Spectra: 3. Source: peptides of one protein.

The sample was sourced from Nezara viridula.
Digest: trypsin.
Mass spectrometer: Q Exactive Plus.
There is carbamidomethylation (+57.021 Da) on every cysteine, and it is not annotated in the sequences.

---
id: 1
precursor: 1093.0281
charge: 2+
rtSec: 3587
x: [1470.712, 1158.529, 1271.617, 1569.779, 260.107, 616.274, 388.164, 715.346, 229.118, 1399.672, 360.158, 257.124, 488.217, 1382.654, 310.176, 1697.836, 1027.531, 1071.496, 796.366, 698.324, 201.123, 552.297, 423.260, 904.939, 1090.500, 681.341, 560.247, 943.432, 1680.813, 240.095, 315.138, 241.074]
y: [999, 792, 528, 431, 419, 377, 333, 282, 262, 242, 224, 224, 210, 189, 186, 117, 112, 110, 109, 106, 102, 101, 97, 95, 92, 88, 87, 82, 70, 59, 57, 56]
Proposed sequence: DIMQQVAQLSQFDEELYK
P(correct): 99%
Runners-up: none close
Peak labels: {"a2": 201.12, "b2": 229.12, "int. QQ": 257.12, "int. MQ": 260.11, "y2": 310.18, "b3": 360.16, "int. MQQ": 388.16, "y3": 423.26, "b4": 488.22, "y4": 552.30, "b5": 616.27, "y5": 681.34, "b6-NH3": 698.32, "b6": 715.35, "y6": 796.37, "y15-NH3++": 904.94, "y7": 943.43, "b9": 1027.53, "y8": 1071.50, "y9": 1158.53, "y10": 1271.62, "y11-NH3": 1382.65, "y11": 1399.67, "y12": 1470.71, "y13": 1569.78, "y14-NH3": 1680.81, "y14": 1697.84}

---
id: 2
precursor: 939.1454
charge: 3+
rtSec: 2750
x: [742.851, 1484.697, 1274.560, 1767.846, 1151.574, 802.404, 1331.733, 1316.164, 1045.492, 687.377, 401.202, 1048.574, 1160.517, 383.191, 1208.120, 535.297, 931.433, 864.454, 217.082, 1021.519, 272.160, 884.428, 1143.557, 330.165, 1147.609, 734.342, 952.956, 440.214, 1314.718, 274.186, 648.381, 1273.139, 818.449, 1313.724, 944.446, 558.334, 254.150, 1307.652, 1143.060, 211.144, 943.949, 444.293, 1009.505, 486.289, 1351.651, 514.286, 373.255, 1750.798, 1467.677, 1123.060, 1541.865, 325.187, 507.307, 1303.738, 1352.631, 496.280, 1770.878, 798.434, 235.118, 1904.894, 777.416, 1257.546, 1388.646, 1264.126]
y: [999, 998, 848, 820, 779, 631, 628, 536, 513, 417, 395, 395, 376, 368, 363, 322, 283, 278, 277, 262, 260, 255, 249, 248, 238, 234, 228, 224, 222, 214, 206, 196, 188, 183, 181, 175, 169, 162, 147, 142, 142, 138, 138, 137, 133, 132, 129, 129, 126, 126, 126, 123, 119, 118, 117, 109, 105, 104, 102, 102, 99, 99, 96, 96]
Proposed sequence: ALSELGNLLHPSVPINDNEDENAVVR
P(correct): 99%
Runners-up: none close
Peak labels: {"int. PI": 211.14, "int. SE": 217.08, "int. HP": 235.12, "b3-H2O": 254.15, "b3": 272.16, "y2": 274.19, "int. PIN": 325.19, "int. LSE": 330.17, "y3": 373.26, "b4-H2O": 383.19, "b4": 401.20, "int. PIND": 440.21, "y4": 444.29, "a5": 486.29, "b5-H2O": 496.28, "b5": 514.29, "y5": 558.33, "y6": 687.38, "y13-NH3++": 734.34, "y13++": 742.85, "b8": 798.43, "y7": 802.40, "y16++": 884.43, "y17-H2O++": 943.95, "y17-NH3++": 944.45, "y17++": 952.96, "y18++": 1009.51, "y9": 1045.49, "b10": 1048.57, "y20++": 1123.06, "y21-NH3++": 1143.06, "y21-NH3++ 13C": 1143.56, "y21++": 1151.57, "y10": 1160.52, "y22++": 1208.12, "y23-NH3++": 1264.13, "y11": 1274.56, "a13": 1303.74, "b13-H2O": 1313.72, "b13-H2O 13C": 1314.72, "b13": 1331.73, "y13-NH3": 1467.68, "y13": 1484.70, "b15": 1541.87, "y16": 1767.85, "y17": 1904.89}

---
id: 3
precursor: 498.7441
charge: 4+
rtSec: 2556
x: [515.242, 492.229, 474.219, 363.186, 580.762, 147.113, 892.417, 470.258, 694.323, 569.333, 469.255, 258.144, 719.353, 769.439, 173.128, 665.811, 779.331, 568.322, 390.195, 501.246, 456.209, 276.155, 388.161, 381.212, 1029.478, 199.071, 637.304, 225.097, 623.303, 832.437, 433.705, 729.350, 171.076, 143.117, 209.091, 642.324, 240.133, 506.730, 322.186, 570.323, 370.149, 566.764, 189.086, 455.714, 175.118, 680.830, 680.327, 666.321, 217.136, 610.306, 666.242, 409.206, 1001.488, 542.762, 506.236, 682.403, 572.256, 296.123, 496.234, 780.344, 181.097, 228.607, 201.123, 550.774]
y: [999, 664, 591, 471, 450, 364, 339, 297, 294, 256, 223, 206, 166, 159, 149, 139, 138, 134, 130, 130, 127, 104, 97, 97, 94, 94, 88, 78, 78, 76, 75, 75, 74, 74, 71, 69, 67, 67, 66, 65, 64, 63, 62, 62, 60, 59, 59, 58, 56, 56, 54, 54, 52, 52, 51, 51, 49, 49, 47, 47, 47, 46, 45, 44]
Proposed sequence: YSHYDLIHMIGGIESEK
P(correct): 99%
Runners-up: none close
Peak labels: {"y1": 147.11, "int. SH": 225.10, "y2-H2O": 258.14, "y2": 276.16, "y3": 363.19, "b3-H2O": 370.15, "b3": 388.16, "y4-H2O": 474.22, "y4": 492.23, "b8-H2O++": 506.24, "b8++": 515.24, "y10++": 550.77, "b9++": 580.76, "y16+++": 610.31, "b10++": 637.30, "b11++": 665.81, "b5": 666.24, "b12++": 694.32, "y7": 719.35, "b6": 779.33, "y8": 832.44, "b7": 892.42, "a8": 1001.49, "b8": 1029.48}

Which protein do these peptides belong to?
serine--tRNA ligase (NEZAVI_LOCUS10648, A0A9P0HH46).

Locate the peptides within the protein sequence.
ALSELGNLLHPSVPINDNEDENAVVR (218-243), YSHYDLIHMIGGIESEK (254-270), DIMQQVAQLSQFDEELYK (318-335).

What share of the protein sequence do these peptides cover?
The peptides cover 61 of the 578 residues, i.e. 11%.